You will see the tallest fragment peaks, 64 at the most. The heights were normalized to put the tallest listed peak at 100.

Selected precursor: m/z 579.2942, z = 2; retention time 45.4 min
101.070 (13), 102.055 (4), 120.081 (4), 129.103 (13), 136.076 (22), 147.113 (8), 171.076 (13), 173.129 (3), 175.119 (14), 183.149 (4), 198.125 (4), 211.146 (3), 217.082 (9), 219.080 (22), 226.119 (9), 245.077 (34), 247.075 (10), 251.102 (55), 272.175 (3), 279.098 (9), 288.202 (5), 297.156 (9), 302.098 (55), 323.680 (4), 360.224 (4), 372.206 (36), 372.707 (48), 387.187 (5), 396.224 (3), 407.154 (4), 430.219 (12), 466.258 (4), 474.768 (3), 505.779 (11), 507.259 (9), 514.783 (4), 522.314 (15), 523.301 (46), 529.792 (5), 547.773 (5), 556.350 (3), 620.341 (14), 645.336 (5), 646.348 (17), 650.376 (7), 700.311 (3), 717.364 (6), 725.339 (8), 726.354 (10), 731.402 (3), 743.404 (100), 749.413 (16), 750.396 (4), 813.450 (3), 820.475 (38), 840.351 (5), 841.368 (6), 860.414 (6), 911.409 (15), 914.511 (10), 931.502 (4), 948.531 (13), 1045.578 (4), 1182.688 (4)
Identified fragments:
y1 +R: 175.119
y6: 646.348
y6++: 323.680
y7 +P: 743.404
y7++: 372.206
b2 +DE: 245.077
b3 +G: 302.098
a2: 217.082
E immonium: 102.055
Match: DEGLPPVSTSR [95%]
Modified residues: none; Formula: C48H80N14O19; Monoisotopic mass: 1156.5724 Da; Error: +1.2 ppm; Backbone bonds with an ion: 5 of 10; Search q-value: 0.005; Measured neutral mass: 1156.574 Da

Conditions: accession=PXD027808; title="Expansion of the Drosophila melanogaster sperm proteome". Species of origin: Drosophila melanogaster. The sample: strain: w1118; material: sperm from seminal vesicles; time: 7 days old; medium: cornmeal medium. Peptides were produced with trypsin as the protease. Instrument = Q Exactive.